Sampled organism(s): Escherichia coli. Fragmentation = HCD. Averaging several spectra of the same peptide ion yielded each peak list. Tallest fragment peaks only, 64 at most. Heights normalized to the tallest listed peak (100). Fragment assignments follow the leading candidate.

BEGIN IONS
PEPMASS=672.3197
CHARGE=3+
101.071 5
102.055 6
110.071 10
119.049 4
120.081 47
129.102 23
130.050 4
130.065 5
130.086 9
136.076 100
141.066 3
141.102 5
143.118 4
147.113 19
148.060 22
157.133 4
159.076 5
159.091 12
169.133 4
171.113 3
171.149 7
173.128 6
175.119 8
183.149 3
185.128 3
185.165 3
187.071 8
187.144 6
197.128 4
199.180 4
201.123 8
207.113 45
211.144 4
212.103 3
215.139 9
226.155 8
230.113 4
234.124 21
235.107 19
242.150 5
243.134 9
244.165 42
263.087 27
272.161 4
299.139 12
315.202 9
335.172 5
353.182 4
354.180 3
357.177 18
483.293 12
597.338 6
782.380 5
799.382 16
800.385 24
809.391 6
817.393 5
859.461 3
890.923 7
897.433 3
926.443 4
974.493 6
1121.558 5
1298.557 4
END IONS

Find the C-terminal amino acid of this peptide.
Lysine (K)

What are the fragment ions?
y1 at 147.113 | y2 at 244.165 | y3 at 315.202 | y5 at 483.293 | y5 2+ at 242.150 | y6 at 597.338 | y8 at 859.461 | y9 at 974.493 | y10 at 1121.558 | y14 2+ at 817.393 | y15 2+ at 890.923 | y16 2+ at 926.443 | b2 at 235.107 | y1-H2O at 129.102 | y1-NH3 at 130.086 | y2-H2O at 226.155 | a2 at 207.113 | a3 at 354.180 | int NP at 212.103 | H immonium at 110.071 | F immonium at 120.081 | Y immonium at 136.076

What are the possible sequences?
YAFNFNHFDYVNPAAPK
Reliability: 99%
Not ruled out: none in contention

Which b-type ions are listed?
b2.

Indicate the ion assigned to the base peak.
m/z 136.076: Y immonium, the immonium ion of tyrosine.

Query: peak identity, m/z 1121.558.
Peak at m/z 1121.558, assigned y10: the last 10 residues (FDYVNPAAPK), charge 1+.

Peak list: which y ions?
y1, y2, y3, y5, y6, y8, y9, y10, y14, y15 and y16.